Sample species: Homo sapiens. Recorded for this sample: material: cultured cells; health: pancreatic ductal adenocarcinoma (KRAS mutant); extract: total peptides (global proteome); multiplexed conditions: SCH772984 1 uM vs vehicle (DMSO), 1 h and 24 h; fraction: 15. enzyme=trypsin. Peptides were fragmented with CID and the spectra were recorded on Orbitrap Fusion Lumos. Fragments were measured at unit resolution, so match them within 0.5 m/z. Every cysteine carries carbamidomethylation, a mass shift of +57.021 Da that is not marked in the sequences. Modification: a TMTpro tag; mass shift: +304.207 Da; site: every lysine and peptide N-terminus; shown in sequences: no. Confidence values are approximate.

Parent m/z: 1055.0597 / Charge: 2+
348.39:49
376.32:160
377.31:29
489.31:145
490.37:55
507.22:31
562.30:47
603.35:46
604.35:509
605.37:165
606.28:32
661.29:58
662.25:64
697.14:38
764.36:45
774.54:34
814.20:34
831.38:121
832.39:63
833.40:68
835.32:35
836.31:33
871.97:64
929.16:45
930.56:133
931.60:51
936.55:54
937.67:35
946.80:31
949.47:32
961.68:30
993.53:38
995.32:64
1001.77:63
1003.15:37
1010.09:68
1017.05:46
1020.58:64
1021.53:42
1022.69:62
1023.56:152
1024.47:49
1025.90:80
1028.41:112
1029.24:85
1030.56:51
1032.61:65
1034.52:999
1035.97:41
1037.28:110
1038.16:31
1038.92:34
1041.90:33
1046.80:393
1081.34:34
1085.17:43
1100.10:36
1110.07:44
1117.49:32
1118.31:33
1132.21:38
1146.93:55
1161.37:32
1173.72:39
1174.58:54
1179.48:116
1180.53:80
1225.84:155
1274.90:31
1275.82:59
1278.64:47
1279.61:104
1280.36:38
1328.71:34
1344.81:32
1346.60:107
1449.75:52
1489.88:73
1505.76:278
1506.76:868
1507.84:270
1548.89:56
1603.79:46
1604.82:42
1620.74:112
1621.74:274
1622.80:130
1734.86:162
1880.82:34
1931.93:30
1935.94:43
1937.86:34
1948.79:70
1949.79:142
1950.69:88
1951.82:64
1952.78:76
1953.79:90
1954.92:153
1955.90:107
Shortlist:
  AIN[Deamidated]CATSGVVGLVNCLR | 0.99
Modifications: deamidation on N3
Molecular formula: C82[13C]7H154N24[15N]2O28S2
Error: +0.3 ppm
Bond coverage: 12 of 16
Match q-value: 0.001
Protein match: Fatty acid synthase (FASN, P49327)
Protein positions: 1445-1461
Taxon: Homo sapiens
Ion assignments:
562.30: y4
661.29: y5
774.54: y6
831.38: y7
930.56: y8
1173.72: y11
1505.76: y14
1620.74: y15
376.32: b1
489.31: b2
604.35: b3
764.36: b4
835.32: b5
936.55: b6
1023.56: b7
1179.48: b9
1278.64: b10
1328.71: y13-NH3
1603.79: y15-NH3
348.39: a1
377.31: b1 isotope
490.37: b2 isotope
605.37: b3 isotope
832.39: y7 isotope
931.60: y8 isotope
937.67: b6 isotope
1024.47: b7 isotope
1180.53: b9 isotope
1604.82: y15-NH3 isotope